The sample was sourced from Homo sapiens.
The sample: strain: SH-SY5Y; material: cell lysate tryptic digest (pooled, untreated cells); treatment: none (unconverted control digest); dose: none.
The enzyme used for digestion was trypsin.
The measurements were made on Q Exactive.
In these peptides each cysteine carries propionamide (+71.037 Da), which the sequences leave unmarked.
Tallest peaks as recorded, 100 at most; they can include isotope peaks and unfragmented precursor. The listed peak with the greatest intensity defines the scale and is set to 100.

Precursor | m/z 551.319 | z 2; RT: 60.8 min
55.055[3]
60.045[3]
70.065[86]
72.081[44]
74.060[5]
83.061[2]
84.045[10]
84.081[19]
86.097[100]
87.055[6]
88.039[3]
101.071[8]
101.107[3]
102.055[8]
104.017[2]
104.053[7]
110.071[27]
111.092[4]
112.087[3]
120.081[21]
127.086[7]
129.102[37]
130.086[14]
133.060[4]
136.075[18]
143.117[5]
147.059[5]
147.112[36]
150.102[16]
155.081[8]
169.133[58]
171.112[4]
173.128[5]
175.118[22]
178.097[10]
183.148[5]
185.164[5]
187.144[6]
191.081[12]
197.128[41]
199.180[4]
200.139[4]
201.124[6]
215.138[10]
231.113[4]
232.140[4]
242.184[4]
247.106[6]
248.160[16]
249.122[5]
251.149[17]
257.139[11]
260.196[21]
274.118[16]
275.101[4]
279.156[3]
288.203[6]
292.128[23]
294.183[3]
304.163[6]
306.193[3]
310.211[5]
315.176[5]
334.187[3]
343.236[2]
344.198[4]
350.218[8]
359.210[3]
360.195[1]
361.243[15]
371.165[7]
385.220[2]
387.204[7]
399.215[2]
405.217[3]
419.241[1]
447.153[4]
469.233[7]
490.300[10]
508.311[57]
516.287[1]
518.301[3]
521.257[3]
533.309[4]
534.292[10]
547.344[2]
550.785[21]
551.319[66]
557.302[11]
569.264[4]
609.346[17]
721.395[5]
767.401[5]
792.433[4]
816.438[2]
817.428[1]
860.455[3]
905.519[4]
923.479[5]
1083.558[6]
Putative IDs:
1. PVIACSVTIK 99%
Mods: only the fixed ones
Molecular formula: C49H88N12O14S
Calculated mass: 1100.6264 Da
Share of listed intensity explained: 51%
Cleavages seen: 7 of 9
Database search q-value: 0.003
Source protein: NHP2-like protein 1 (SNU13, P55769)
Organism: Homo sapiens
Precursor neutral mass: 1100.623 Da
Order not shown by the fragments: P1-V2, S6-V7
Marked peaks: {"147.112": "y1", "260.196": "y2", "361.243": "y3", "547.344": "y5", "721.395": "y6", "792.433": "y7", "905.519": "y8", "197.128": "b2", "310.211": "b3", "129.102": "y1-H2O", "130.086": "y1-NH3", "242.184": "y2-H2O", "343.236": "y3-H2O", "169.133": "a2", "551.319": "p++", "173.128": "internal VT-CO", "187.144": "internal TI-CO", "201.124": "internal VT", "215.138": "internal TI", "60.045": "immonium S", "70.065": "immonium P", "72.081": "immonium V", "74.060": "immonium T", "84.081": "immonium K-NH3", "86.097": "immonium L/I", "101.107": "immonium K"}